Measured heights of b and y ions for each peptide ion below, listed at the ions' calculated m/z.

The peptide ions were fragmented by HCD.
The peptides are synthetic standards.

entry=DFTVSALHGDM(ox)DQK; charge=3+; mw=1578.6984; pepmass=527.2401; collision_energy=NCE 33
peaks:
147.113[50] = y1
263.103[66] = b2
275.171[48] = y2
364.150[20] = b3
390.198[3] = y3
423.674[36] = y7^2
480.216[19] = y8^2
515.735[16] = y9^2
537.234[18] = y4
550.251[6] = b5
559.251[100] = y10^2
608.785[57] = y11^2
652.261[4] = y5
659.309[80] = y12^2
709.282[53] = y6
846.341[49] = y7
959.425[9] = y8
1030.462[5] = y9
1117.494[18] = y10
$$$$

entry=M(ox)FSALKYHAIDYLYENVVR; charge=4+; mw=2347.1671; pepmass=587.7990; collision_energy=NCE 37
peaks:
175.119[43] = y1
274.187[32] = y2
295.111[40] = b2
373.256[20] = y3
382.143[14] = b3
390.206[2] = y6^2
429.215[3] = b7^2
431.881[1] = b11^3
453.180[6] = b4
487.299[92] = y4
497.744[8] = b8^2
533.263[18] = b9^2
566.264[5] = b5
578.285[2] = b14^3
589.805[8] = b10^2
616.341[100] = y5
647.318[76] = b11^2
685.362[2] = y17^3
694.359[2] = b6
728.850[9] = b12^2
779.405[70] = y6
785.392[3] = b13^2
857.423[4] = b7
994.482[3] = b8
1178.603[2] = b10
1293.630[2] = b11
$$$$

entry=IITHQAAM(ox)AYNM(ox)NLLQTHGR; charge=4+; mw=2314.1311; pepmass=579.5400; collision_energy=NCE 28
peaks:
175.119[4] = y1
227.175[29] = b2
232.140[33] = y2
233.145[3] = b4^2
297.174[4] = b5^2
299.656[2] = y5^2
332.692[15] = b6^2
356.198[16] = y6^2
368.211[20] = b7^2
369.199[26] = y3
400.536[2] = y10^3
412.741[8] = y7^2
441.729[55] = b8^2
454.891[14] = y11^3
465.282[3] = b4
469.762[12] = y8^2
470.247[59] = y4
477.247[21] = b9^2
478.570[4] = y12^3
527.582[5] = y13^3
543.280[36] = y9^2
558.779[4] = b10^2
593.341[8] = b5
598.306[93] = y5
600.301[100] = y10^2
615.800[4] = b11^2
663.312[22] = y17^3
664.378[31] = b6
681.833[61] = y11^2
689.318[11] = b12^2
696.995[68] = y18^3
711.390[94] = y6
714.347[15] = b19^3
717.351[77] = y12^2
734.690[35] = y19^3
735.415[63] = b7
746.340[13] = b13^2
790.869[37] = y13^2
802.882[4] = b14^2
824.474[16] = y7
826.388[10] = y14^2
861.906[9] = y15^2
882.450[29] = b8
925.935[21] = y16^2
938.517[26] = y8
953.487[47] = b9
1085.552[3] = y9
1116.551[8] = b10
1199.595[8] = y10
$$$$

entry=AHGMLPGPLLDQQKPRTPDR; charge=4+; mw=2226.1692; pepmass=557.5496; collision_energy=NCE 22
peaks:
175.119[14] = y1
209.103[67] = b2
266.125[5] = b3
375.876[5] = y9^3
381.192[33] = b8^2
437.734[19] = b9^2
451.913[10] = y11^3
494.276[10] = b10^2
499.281[5] = y8^2
510.249[38] = b5
521.958[67] = y13^3
563.310[19] = y9^2
573.316[95] = y15^3
611.011[24] = y16^3
620.823[81] = y10^2
664.324[57] = b7
673.698[100] = y18^3
677.365[71] = y11^2
685.026[10] = b19^3
733.907[24] = y12^2
782.434[14] = y13^2
810.944[24] = y14^2
859.471[29] = y15^2
874.460[14] = b9
$$$$

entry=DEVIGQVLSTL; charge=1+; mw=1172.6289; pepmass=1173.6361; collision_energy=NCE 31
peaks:
233.150[5] = y2
245.077[43] = b2
320.182[4] = y3
344.145[100] = b3
433.266[3] = y4
457.229[46] = b4
514.251[13] = b5
642.309[45] = b6
741.378[63] = b7
854.462[10] = b8
$$$$

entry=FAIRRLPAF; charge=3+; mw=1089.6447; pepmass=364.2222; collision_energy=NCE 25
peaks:
166.086[21] = y1
219.113[1] = b2
322.703[5] = b5^2
334.176[1] = y3
379.245[11] = b6^2
427.772[4] = b7^2
436.777[23] = y7^2
463.290[57] = b8^2
472.295[100] = y8^2
$$$$

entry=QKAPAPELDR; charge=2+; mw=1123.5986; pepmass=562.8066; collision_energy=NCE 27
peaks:
175.119[8] = y1
257.161[10] = b2
315.166[3] = y5^2
328.198[36] = b3
399.211[16] = y7^2
403.230[3] = y3
434.730[10] = y8^2
498.777[6] = y9^2
629.325[31] = y5
700.362[6] = y6
797.415[100] = y7
868.452[56] = y8
$$$$

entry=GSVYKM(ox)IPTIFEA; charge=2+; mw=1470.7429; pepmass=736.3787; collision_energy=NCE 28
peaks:
219.098[30] = y2
244.129[9] = b3
366.166[58] = y3
407.193[7] = b4
446.733[6] = b8^2
479.250[5] = y4
497.257[26] = b9^2
535.287[7] = b5
553.799[27] = b10^2
580.298[2] = y5
627.334[21] = b11^2
677.350[54] = y6
682.323[13] = b6
691.855[9] = b12^2
790.435[2] = y7
795.407[92] = b7
892.460[5] = b8
993.507[46] = b9
1065.565[7] = y9
1106.591[100] = b10
1228.628[7] = y10
1253.660[25] = b11
$$$$

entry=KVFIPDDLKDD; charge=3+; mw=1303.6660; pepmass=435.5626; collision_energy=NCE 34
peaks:
134.045[16] = y1
228.171[11] = b2
249.072[14] = y2
375.239[64] = b3
377.167[91] = y3
409.182[64] = y7^2
488.323[100] = b4
490.251[36] = y4
605.278[30] = y5
700.403[2] = b6
720.305[41] = y6
815.430[2] = b7
817.357[14] = y7
$$$$

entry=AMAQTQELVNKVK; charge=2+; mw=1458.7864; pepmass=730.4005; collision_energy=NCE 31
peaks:
147.113[32] = y1
203.085[86] = b2
246.181[27] = y2
274.122[32] = b3
374.276[18] = y3
402.181[18] = b4
488.319[45] = y4
503.228[14] = b5
529.814[23] = y9^2
587.388[27] = y5
593.843[27] = y10^2
629.362[95] = y11^2
631.287[5] = b6
694.882[23] = y12^2
700.472[32] = y6
760.329[9] = b7
829.514[45] = y7
873.413[9] = b8
957.573[50] = y8
972.482[9] = b9
1058.620[100] = y9
1186.679[27] = y10
1257.716[41] = y11
1313.688[14] = b12
$$$$